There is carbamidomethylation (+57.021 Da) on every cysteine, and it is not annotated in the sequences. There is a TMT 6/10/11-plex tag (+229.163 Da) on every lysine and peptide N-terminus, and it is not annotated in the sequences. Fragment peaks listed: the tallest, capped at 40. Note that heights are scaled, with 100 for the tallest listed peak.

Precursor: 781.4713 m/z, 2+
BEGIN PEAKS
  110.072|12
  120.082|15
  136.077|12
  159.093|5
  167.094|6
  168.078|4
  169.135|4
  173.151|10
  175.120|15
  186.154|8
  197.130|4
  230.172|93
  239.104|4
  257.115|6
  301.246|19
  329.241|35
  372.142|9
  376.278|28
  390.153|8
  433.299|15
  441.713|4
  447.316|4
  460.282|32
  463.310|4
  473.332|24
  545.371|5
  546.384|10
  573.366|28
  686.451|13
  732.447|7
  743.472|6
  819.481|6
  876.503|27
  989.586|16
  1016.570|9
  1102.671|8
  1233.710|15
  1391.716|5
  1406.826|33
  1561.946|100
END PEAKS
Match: VMLLGSGELGK (near certain)
Modifications: only the fixed ones
Molecular formula: C64[13C]8H126N14[15N]2O19S
Monoisotopic mass: 1560.9315 Da
Precursor error: -2.2 ppm
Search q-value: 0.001
From protein: Formate-dependent phosphoribosylglycinamide formyltransferase (purT, Q0KAH8)
Location: 15-25
Organism: Cupriavidus necator
Observed mass: 1560.928 Da
Fragment matches: 376.28 = y1, 433.30 = y2, 546.38 = y3, 732.45 = y5, 819.48 = y6, 876.50 = y7, 989.59 = y8, 1102.67 = y9, 1233.71 = y10, 329.24 = b1, 460.28 = b2, 573.37 = b3, 686.45 = b4, 743.47 = b5, 1016.57 = b8, 301.25 = a1, 545.37 = a3, 1561.95 = precursor, 230.17 = whole tag

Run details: Sample source (organism): Cupriavidus necator H16. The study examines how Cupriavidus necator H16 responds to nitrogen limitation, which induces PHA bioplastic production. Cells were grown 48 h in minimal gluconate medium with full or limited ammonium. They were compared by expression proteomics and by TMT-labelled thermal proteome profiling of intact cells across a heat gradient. Recorded for this sample: strain: H16; material: cells. The sample was digested using trypsin. Mass spectrometer: Q Exactive. Where isotope peaks gave a fragment's charge, it was converted to its singly charged m/z.